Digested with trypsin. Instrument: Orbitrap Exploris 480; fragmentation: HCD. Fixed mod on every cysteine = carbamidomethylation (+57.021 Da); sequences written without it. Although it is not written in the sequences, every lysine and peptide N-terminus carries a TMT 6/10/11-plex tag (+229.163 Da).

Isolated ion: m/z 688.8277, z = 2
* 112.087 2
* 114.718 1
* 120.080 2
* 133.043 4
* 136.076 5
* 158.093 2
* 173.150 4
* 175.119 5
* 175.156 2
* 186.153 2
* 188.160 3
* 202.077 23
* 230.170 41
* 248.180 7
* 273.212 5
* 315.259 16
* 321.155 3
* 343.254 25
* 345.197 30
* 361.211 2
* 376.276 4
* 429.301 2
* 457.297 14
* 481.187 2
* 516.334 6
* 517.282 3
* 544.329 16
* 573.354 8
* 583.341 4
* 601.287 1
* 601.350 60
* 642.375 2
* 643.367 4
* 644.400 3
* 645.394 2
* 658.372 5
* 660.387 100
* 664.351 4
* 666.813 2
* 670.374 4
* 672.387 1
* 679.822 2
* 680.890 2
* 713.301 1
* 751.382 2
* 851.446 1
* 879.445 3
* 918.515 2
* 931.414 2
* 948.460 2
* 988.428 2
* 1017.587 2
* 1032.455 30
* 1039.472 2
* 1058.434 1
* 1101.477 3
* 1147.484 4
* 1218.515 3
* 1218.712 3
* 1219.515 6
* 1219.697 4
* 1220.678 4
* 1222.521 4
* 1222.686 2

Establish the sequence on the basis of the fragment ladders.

The neutral mass is 1375.641 Da for the 2+ precursor at m/z 688.8277.

The y ladder begins at 19.018 (water plus a proton) and is read from the C-terminus:
y1 175.119: +156.101 = R
y? 713.301: +538.182 = residues not identified by this step
y? 931.414: +218.113 = maybe A + F; order not shown
y? 1032.455: +101.041 = T
Step from the final y ion to the whole peptide (MH+): 344.19 = possibly D, after taking off the terminal +229.16

b series, N-terminal end first, starting from the mass of a proton (1.007):
b1 345.197: +344.190 = possibly D, after taking off the terminal +229.16
b3 517.282: +172.085 = maybe A + T; order not shown
b4 664.351: +147.069 = F
b5 751.382: +87.031 = S
b6 879.445: +128.063 = Q
b7 1039.472: +160.027 = C(+57.02)
From the last b ion up to MH+ less water: 319.17 = maybe R + Y; order not shown

Between the cleavages of b 517.282 and y 931.414, by the precursor mass: 71.04 = A
Between the cleavages of b 1039.472 and y 175.119, by the precursor mass: 163.06 = Y

Putting the steps together: [344.190 Da]TAFSQCYR. This is not a full sequence.

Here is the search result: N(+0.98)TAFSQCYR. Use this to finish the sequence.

(+229.16)-N(+0.98) weighs 344.190, for the gap of 344.190.
Peptide mass: 1375.639 Da (calculated).

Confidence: very strong
What each peak is: {"y1": 175.119, "y5": 713.301, "y7": 931.414, "y8": 1032.455, "b1": 345.197, "b3": 517.282, "b4": 664.351, "b5": 751.382, "b6": 879.445, "b7": 1039.472, "y1-NH3": 158.093, "y2-NH3": 321.155, "y3-NH3": 481.187, "a6": 851.446, "prec-H2O 2+": 679.822, "immonium R-NH3": 112.087, "immonium F": 120.080, "immonium C(cam)": 133.043, "immonium Y": 136.076, "tag ion": 230.170}